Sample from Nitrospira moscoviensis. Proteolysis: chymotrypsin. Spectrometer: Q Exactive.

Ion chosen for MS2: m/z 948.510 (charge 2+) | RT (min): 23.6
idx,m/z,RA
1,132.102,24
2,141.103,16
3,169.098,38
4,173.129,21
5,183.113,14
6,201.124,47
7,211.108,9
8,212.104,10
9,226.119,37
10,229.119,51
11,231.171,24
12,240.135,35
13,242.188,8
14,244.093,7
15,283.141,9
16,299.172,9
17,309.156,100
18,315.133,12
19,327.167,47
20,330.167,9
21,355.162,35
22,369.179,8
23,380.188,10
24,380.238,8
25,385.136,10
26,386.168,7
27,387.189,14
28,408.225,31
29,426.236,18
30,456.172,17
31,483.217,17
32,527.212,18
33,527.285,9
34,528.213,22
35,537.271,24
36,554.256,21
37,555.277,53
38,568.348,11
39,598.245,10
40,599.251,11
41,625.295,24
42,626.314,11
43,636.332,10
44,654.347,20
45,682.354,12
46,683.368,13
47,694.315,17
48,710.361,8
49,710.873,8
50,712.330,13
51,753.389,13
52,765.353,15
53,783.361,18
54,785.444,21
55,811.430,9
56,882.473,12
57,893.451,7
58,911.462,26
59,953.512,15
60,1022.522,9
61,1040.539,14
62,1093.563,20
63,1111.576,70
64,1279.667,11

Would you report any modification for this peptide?
Nope.

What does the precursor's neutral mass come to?
From (m/z − 1.00728) × 2 we get 1895.005 Da.

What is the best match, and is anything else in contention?
SLKPAADQAASAPAGTVEVL, 99%

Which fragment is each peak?
y1 132.102, a2 173.129, b2-H2O 183.113, b2 201.124, int. PAG 226.119, y2 231.171, int. PAA 240.135, int. ADQ 315.133, int. ASAP 327.167, int. TVE 330.167, int. PAAD 355.162, int. AADQ 386.168, int. GTVE 387.189, int. PAGTV 426.236, int. PAADQA 554.256, int. PAGTVE 555.277, b6 568.348, b7 683.368, b16-H2O^2 710.361, y8 785.444, b8 811.430, b9 882.473, b10 953.512, b11-H2O 1022.522, b11 1040.539, b12-H2O 1093.563, b12 1111.576, b14 1279.667